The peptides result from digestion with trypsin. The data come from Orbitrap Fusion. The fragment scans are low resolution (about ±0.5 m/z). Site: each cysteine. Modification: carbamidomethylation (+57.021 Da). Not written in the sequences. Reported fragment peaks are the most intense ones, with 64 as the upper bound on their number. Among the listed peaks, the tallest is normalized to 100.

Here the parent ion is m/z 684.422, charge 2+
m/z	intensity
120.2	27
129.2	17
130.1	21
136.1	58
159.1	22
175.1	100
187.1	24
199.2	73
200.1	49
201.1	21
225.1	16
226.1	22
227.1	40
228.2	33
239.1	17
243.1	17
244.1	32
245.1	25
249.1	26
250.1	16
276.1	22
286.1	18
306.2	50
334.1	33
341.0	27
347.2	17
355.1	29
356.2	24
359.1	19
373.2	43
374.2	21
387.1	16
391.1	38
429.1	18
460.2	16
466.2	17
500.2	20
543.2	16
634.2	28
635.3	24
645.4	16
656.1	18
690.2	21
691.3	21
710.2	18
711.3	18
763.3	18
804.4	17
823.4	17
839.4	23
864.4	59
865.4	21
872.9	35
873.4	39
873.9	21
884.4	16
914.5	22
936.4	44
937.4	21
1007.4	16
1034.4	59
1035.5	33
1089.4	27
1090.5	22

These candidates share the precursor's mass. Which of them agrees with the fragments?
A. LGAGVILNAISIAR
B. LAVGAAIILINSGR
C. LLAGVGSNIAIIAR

Option C. How many b and y ions does each candidate match? 4 for A, 4 for B and 8 for C.

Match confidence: 0.99
Annotation:
175.1  y1
199.2  a2
227.1  b2
355.1  b4
359.1  y3
543.2  y5
914.5  y9